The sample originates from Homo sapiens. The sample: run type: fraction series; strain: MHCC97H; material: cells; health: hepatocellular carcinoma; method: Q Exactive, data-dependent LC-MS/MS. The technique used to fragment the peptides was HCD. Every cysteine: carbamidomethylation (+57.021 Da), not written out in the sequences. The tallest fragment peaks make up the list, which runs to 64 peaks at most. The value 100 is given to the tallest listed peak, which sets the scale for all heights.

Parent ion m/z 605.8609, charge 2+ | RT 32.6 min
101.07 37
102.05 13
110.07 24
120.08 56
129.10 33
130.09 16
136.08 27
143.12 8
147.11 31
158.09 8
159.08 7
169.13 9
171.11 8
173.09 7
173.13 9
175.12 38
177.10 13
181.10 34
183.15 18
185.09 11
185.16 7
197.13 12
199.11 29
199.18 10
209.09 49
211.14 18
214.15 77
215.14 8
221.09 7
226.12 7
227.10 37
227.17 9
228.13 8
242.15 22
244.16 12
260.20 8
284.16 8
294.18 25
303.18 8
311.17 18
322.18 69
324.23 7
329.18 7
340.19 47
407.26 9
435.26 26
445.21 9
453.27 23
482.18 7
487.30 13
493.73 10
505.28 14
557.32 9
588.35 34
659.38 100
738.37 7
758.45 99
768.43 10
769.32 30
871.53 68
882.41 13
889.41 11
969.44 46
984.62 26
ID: [Acetyl]-SPILVATAVAAR
Reliability: 99%
Competing matches: none
Molecular formula: C54H95N15O16 | Backbone bonds with an ion: 7 of 11 | Precursor neutral mass: 1209.707 Da | Order not fixed by the main ion series: S1-P2, A8-A11
Ions assigned: {"659.38": "y7", "758.45": "y8", "322.18": "b3-H2O", "871.53": "y9", "209.09": "b2-H2O", "340.19": "b3", "175.12": "y1", "227.10": "b2", "588.35": "y6", "199.11": "a2", "435.26": "b4-H2O", "984.62": "y10", "453.27": "b4", "242.15": "internal AVA", "183.15": "internal PI-CO", "211.14": "internal PI", "487.30": "y5", "102.05": "a1", "199.18": "internal IL-CO", "227.17": "internal IL", "171.11": "internal VA", "158.09": "y1-NH3", "143.12": "internal VA-CO", "173.09": "internal AT", "324.23": "internal PIL"}